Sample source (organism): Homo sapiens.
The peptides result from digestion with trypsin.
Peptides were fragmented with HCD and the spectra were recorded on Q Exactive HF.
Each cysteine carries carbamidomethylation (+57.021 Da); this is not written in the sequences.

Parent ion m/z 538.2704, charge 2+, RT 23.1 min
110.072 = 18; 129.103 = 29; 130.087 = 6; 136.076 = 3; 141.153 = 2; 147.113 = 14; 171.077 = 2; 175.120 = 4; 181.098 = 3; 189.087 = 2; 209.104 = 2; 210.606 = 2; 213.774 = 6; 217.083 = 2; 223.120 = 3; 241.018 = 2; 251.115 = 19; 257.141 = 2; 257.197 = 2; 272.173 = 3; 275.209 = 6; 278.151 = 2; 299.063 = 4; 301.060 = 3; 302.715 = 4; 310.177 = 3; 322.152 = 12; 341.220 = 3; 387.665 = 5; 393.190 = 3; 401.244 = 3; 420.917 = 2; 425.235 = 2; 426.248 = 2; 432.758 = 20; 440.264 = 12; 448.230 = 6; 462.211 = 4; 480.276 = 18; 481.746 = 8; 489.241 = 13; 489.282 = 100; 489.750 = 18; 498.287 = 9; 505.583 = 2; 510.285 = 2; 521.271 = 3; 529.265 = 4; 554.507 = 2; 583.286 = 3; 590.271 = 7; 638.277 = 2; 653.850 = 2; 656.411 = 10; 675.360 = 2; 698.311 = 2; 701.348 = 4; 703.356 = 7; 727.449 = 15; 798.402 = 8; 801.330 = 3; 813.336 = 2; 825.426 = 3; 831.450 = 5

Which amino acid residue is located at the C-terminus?
K (lysine).

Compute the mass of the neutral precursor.
In daltons, 1074.526, from (m/z − 1.00728) × 2.

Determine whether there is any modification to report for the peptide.
Yes, it is modified: acetylation on the N-terminus and phosphorylation on S5.

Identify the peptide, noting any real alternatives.
(ac)-AHAAS(ph)QLKK
Est. probability: 0.99
Other candidates: none close

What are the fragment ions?
110.072: imm(H)
129.103: y1-H2O
130.087: y1-NH3
147.113: y1
209.104: internal HA
223.120: a2
251.115: b2
257.197: y2-H2O
275.209: y2
322.152: b3
393.190: b4
432.758: y8-H3PO4++
462.211: b5-H3PO4
481.746: y8++
489.282: parent-H3PO4++
529.265: parent-H2O++
590.271: b6-H3PO4
656.411: y6-H3PO4
703.356: b7-H3PO4
727.449: y7-H3PO4
801.330: b7
825.426: y7
831.450: b8-H3PO4

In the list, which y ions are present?
y1, y2, y7 and y8.

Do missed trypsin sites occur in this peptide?
Cleavage was missed after K8, for a total of 1.

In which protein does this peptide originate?
Ankyrin-3 (ANK3, Q12955), residues 2 to 10.

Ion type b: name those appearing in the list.
b2, b3, b4 and b7.